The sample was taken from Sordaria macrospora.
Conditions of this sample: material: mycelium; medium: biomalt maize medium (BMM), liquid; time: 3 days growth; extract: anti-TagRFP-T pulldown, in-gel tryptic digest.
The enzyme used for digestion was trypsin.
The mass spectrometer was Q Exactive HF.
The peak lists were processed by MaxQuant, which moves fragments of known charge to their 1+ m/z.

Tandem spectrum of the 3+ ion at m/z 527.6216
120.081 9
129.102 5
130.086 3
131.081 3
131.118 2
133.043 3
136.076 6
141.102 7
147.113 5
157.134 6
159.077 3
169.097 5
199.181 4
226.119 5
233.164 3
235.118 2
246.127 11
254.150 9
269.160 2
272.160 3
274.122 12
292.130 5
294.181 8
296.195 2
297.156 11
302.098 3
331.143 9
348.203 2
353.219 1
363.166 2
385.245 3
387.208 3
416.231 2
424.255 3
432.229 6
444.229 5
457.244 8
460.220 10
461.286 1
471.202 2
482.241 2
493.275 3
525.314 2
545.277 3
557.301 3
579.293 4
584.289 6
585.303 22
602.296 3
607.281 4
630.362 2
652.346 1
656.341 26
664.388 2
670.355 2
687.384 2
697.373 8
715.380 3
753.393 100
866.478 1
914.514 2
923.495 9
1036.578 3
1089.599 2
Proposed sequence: GTIIC(+57.02)IGLPAGAYFK [0.99]
Mods: carbamidomethylation on C5 | Formula: C74H117N17O19S | Precursor mass error: -0.2 ppm | Cleavages seen: 12 of 14
Peak assignments: {"753.393": "y7", "656.341": "y6", "585.303": "y5", "274.122": "internal IC(+57.02)", "246.127": "internal IC(+57.02)-CO", "297.156": "internal PAGA", "460.220": "internal PAGAY", "120.081": "imm(F)", "331.143": "internal C(+57.02)IG", "254.150": "b3-H2O", "923.495": "y9", "294.181": "y2", "697.373": "b7-H2O", "457.244": "y3", "141.102": "internal PA-CO", "136.076": "imm(Y)", "169.097": "internal PA", "444.229": "internal IC(+57.02)IG", "147.113": "y1", "129.102": "y1-H2O", "292.130": "internal GAY", "226.119": "internal PAG", "272.160": "b3", "385.245": "b4", "159.077": "b2", "545.277": "b5", "387.208": "internal IIC(+57.02)", "131.081": "a2", "1036.578": "y10", "715.380": "b7", "130.086": "y1-NH3", "133.043": "imm(C(cam))", "363.166": "internal AGAY", "687.384": "a7", "866.478": "y8"}